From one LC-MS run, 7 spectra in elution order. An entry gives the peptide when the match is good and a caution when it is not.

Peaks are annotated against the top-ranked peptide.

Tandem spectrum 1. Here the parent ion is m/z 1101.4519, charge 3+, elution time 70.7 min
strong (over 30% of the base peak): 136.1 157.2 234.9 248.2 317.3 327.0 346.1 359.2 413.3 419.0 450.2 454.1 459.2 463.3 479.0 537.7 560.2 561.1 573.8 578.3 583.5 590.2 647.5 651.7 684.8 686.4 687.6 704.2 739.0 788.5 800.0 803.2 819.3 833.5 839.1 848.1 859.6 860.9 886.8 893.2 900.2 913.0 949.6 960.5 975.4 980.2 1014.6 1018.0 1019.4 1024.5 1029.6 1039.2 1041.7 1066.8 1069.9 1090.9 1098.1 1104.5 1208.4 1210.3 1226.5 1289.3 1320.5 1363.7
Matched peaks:
| m/z | ion |
|---|---|
| 157.2 | a2 |
| 248.2 | y2 |
| 463.3 | y4 |
| 578.3 | y5 |
| 788.5 | y7 |
| 893.2 | y16²⁺ |
| 975.4 | b9-H3PO4 |
| 1014.6 | y18²⁺ |
| 1066.8 | b18²⁺ |
Top hit: LADQT[+79.9663]PHDDNSENC[+57.0215]PNRSGGST[+79.9663]PLDSQTK as its M+1 isotope
How sure: tentative, 40%
Alternative assignments: LADQT[+79.9663]PHDDNSENC[+57.0215]PNRS[+79.9663]GGSTPLDSQTK as its M+1 isotope [doubtful, 15%]; LADQT[+79.9663]PHDDNSENC[+57.0215]PNRSGGS[+79.9663]TPLDSQTK as its M+1 isotope [doubtful, 10%]; LADQTPHDDNSENC[+57.0215]PNRSGGS[+79.9663]T[+79.9663]PLDSQTK as its M+1 isotope [doubtful, 5%]; none of these [doubtful, 30%]

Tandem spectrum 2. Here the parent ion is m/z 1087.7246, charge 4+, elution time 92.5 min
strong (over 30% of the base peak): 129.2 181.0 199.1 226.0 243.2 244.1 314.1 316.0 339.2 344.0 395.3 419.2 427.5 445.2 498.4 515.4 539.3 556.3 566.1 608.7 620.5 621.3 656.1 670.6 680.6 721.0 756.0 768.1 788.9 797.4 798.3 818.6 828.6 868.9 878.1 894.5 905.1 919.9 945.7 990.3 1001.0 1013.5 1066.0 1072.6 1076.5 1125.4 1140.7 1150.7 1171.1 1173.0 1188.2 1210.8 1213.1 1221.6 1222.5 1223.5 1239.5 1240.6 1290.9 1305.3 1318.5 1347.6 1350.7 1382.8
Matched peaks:
| m/z | ion |
|---|---|
| 419.2 | y4 |
| 445.2 | b4 |
| 621.3 | y6 |
| 768.1 | y7 |
| 1013.5 | y10 |
| 1066.0 | b19²⁺ |
| 1239.5 | y12 |
| 1240.6 | y12+i |
Top hit: SDLEAATDEQDRENTNDEPDTNQKLPT[+79.9663]PEGSTFSDTGNK as its M+1 isotope
How sure: leaning, 65%
Alternative assignments: SDLEAATDEQDRENTNDEPDT[+79.9663]NQKLPTPEGSTFSDTGNK as its M+1 isotope [doubtful, 10%]; SDLEAAT[+79.9663]DEQDRENTNDEPDTNQKLPTPEGSTFSDTGNK as its M+1 isotope [doubtful, 10%]; SDLEAATDEQDRENT[+79.9663]NDEPDTNQKLPTPEGSTFSDTGNK as its M+1 isotope [doubtful, 5%]; none of these [doubtful, 10%]
Organism: Saccharomyces cerevisiae

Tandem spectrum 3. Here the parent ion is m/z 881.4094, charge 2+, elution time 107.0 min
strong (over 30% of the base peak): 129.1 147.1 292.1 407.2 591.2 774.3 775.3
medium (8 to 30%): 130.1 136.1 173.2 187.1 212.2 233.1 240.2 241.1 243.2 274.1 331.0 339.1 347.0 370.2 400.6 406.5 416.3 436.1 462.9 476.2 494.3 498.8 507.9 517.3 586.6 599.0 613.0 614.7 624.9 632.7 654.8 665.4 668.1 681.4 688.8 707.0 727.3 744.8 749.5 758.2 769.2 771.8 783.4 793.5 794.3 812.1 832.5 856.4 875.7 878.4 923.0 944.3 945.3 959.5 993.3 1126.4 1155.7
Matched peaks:
| m/z | ion |
|---|---|
| 129.1 | y1-H2O |
| 136.1 | Y immonium |
| 147.1 | y1 |
| 274.1 | b2-H2O |
| 292.1 | b2 |
| 407.2 | y3 |
| 476.2 | y4-H2O |
| 494.3 | y4 |
| 591.2 | y5 |
| 774.3 | y7-NH3 |
| 878.4 | y8 |
| 959.5 | b8-H3PO4 |
| 1155.7 | y10 |
Top hit: KYS[+79.9663]FNYSSLPSPYK as its M+1 isotope
How sure: leaning, 70%
Alternative assignments: KYSFNY[+79.9663]SSLPSPYK as its M+1 isotope [doubtful, 10%]; none of these [doubtful, 20%]

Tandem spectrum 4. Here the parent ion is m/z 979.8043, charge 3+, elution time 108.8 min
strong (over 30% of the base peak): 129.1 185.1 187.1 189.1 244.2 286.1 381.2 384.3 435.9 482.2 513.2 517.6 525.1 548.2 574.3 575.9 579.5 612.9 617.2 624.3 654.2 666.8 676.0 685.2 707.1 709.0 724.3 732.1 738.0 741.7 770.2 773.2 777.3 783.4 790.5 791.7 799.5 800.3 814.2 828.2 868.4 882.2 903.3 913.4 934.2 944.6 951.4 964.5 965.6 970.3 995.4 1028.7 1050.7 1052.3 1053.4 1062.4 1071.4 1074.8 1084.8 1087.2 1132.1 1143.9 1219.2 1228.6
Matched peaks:
| m/z | ion |
|---|---|
| 129.1 | y1-H2O |
| 244.2 | y2 |
| 381.2 | y3 |
| 482.2 | b5 |
| 724.3 | b7 |
| 799.5 | y7 |
| 868.4 | y8-H3PO4 |
| 951.4 | b9 |
| 1050.7 | y19²⁺ |
| 1228.6 | y22²⁺ |
Top hit: IPSSPNQLNTLSDTSNSTLS[+79.9663]PSSFHPK as its M+1 isotope
How sure: doubtful, 35%
Alternative assignments: none of these [leaning, 65%]

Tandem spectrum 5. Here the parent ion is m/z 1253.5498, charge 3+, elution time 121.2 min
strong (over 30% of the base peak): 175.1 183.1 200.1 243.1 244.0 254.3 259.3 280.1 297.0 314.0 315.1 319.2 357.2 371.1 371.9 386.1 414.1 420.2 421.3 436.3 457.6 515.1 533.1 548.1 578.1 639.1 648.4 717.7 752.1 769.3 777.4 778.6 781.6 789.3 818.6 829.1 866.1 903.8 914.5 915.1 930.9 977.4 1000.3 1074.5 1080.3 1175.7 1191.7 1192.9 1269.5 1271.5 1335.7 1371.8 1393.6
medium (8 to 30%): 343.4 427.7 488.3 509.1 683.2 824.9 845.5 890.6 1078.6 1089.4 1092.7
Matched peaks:
| m/z | ion |
|---|---|
| 175.1 | y1 |
| 200.1 | b2 |
| 314.0 | b3 |
| 319.2 | y3 |
| 420.2 | y4 |
| 533.1 | y5 |
| 648.4 | y6 |
| 777.4 | y7 |
| 914.5 | y8 |
| 1191.7 | y10 |
Top hit: AQNIESSIIEEEEEAEEQNNS[+79.9663]INYHEDITGSR as its M+1 isotope
How sure: leaning, 70%
Alternative assignments: AQNIES[+79.9663]SIIEEEEEAEEQNNSINYHEDITGSR as its M+1 isotope [doubtful, 10%]; AQNIESS[+79.9663]IIEEEEEAEEQNNSINYHEDITGSR as its M+1 isotope [doubtful, 10%]; none of these [doubtful, 10%]
Organism: Saccharomyces cerevisiae

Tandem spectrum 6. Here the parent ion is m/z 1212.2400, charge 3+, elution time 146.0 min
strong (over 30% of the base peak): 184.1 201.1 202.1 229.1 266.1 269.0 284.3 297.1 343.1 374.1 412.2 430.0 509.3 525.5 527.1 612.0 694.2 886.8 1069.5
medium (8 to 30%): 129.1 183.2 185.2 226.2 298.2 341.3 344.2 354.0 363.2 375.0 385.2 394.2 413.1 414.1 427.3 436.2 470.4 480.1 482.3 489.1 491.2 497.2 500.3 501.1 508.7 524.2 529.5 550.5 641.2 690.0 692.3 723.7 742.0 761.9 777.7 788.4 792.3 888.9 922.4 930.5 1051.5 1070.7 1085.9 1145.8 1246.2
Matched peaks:
| m/z | ion |
|---|---|
| 129.1 | y1-H2O |
| 201.1 | a2 |
| 229.1 | b2 |
| 266.1 | y2-H2O |
| 284.3 | y2 |
| 343.1 | b3 |
| 394.2 | y3-H2O |
| 412.2 | y3 |
| 413.1 | y3+i |
| 430.0 | b4 |
| 491.2 | y4-H2O |
| 509.3 | y4 |
| 694.2 | y6 |
| 922.4 | y8 |
| 1051.5 | y9-H2O |
| 1069.5 | y9 |
| 1070.7 | y9+i |
Top hit: DLNSLPSVTDLPEM[+15.9949]DSTT[+79.9663]PVNEIFLDGQPQHK as its M+1 isotope
How sure: tentative, 55%
Alternative assignments: DLNSLPSVTDLPEM[+15.9949]DST[+79.9663]TPVNEIFLDGQPQHK as its M+1 isotope [doubtful, 10%]; DLNSLPSVTDLPEM[+15.9949]DS[+79.9663]TTPVNEIFLDGQPQHK as its M+1 isotope [doubtful, 10%]; DLNSLPSVT[+79.9663]DLPEM[+15.9949]DSTTPVNEIFLDGQPQHK as its M+1 isotope [doubtful, 5%]; none of these [doubtful, 20%]
Organism: Saccharomyces cerevisiae

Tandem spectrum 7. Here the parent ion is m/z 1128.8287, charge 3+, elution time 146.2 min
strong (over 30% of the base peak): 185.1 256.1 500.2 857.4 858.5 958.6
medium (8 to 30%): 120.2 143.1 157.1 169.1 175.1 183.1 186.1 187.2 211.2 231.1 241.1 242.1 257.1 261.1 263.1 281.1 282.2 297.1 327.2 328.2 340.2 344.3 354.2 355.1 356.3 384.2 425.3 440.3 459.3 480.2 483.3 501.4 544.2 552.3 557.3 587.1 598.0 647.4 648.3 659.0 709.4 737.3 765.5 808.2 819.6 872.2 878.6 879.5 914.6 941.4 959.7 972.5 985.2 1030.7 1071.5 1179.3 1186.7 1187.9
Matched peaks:
| m/z | ion |
|---|---|
| 120.2 | F immonium |
| 157.1 | y1-H2O |
| 175.1 | y1 |
| 242.1 | b2 |
| 425.3 | b4-H3PO4 |
| 483.3 | y4-NH3 |
| 500.2 | y4 |
| 501.4 | y4+i |
| 647.4 | y5 |
| 648.3 | y5+i |
| 857.4 | y7 |
| 858.5 | y7+i |
| 941.4 | y8-NH3 |
| 958.6 | y8 |
| 959.7 | y8+i |
| 1071.5 | y9 |
| 1186.7 | y10 |
Top hit: LQNS[+79.9663]ANNNSDDEDVDDEELDITPLFPIDR as its M+1 isotope
How sure: tentative, 45%
Alternative assignments: LQNSANNNS[+79.9663]DDEDVDDEELDITPLFPIDR as its M+1 isotope [doubtful, 30%]; LQNS[+79.9663]AN[+0.9840]NNSDDEDVDDEELDITPLFPIDR [doubtful, 5%]; none of these [doubtful, 20%]
Organism: Saccharomyces cerevisiae

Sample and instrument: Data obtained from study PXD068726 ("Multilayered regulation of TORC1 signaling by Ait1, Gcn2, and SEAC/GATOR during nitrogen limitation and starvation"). Sample origin: Saccharomyces cerevisiae. Digestion enzyme: trypsin. Instrument | Orbitrap Fusion Lumos. Fragment tolerance: 0.5 m/z.